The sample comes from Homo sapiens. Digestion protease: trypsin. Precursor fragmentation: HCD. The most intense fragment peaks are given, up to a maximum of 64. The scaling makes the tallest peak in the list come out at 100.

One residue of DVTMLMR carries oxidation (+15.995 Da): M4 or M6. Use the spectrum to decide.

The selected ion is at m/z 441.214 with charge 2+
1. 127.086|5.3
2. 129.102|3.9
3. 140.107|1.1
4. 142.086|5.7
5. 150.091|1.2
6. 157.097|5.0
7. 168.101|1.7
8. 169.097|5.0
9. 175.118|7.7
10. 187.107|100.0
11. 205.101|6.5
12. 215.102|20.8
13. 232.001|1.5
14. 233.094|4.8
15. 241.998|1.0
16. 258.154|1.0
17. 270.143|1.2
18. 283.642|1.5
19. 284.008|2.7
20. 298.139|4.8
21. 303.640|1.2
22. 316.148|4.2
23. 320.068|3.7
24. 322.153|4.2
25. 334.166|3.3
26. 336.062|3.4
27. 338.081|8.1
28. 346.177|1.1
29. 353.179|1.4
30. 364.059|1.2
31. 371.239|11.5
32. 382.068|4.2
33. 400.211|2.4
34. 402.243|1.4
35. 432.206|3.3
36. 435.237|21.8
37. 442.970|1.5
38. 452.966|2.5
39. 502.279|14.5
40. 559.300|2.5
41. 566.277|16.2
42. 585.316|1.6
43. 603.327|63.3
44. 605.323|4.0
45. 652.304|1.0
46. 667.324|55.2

The modification must be on M6, not on M4, to fit y2 at 322.153 and y3 at 435.237. The site is M6, that is, DVTMLM(ox)R.

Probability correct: 99%
Peak annotations: 175.118: y1, 187.107: a2, 205.101: int(TM-CO), 215.102: b2, 233.094: int(TM), 258.154: y2-CH4SO, 283.642: y4++, 298.139: b3-H2O, 316.148: b3, 322.153: y2, 334.166: y5++, 346.177: int(TML), 371.239: y3-CH4SO, 432.206: prec-H2O++, 435.237: y3, 502.279: y4-CH4SO, 566.277: y4, 603.327: y5-CH4SO, 667.324: y5